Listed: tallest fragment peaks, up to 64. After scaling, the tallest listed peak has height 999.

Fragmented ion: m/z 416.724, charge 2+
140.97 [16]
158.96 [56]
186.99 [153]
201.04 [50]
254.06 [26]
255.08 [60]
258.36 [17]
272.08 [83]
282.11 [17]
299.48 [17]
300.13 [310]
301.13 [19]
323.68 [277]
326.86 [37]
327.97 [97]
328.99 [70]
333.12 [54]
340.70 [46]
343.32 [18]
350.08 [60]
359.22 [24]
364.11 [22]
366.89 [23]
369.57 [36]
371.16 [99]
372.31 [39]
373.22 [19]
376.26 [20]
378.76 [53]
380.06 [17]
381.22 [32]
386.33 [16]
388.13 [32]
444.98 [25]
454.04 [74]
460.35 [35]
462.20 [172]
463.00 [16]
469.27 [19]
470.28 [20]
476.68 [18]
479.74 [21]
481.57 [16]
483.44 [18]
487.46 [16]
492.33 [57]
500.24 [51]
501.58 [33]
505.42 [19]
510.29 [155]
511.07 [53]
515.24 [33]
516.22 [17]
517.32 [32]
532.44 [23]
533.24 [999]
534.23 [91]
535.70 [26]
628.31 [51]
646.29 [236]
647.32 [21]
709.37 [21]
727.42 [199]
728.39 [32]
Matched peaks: {"333.12": "y3+", "462.20": "y4+", "533.24": "y5+", "646.29": "y6+", "323.68": "y6++", "359.22": "y7++", "186.99": "b2+", "300.13": "b3+", "371.16": "b4+", "500.24": "b5+", "727.42": "b7+", "515.24": "y5-H2O+", "709.37": "b7-H2O+", "158.96": "a2+", "272.08": "a3+", "463.00": "y4+ 13C", "534.23": "y5+ 13C", "647.32": "y6+ 13C", "728.39": "b7+ 13C"}
Putative peptide: DAIAEKVS, 99%
Modifications: none
Elemental formula: C35H61N9O14
Share of listed intensity explained: 65%
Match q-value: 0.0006
Source protein: Probable RNA-binding protein sce3 (sce3, O14369)
Protein positions: 329-336
Protein's organism: Schizosaccharomyces pombe
Observed mass: 831.433 Da
Order not shown by the fragments: K6-V7

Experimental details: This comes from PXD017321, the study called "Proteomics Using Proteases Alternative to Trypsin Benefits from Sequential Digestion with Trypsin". Sampled organism(s): Schizosaccharomyces pombe OY26. Sample conditions: strain: oy26; material: whole cell lysate; extract: in-gel digest with AspN. Cleaved with Asp-N. The spectra come from LTQ Orbitrap Elite, and fragmentation was by CID. Fragment m/z values are accurate only to about 0.5.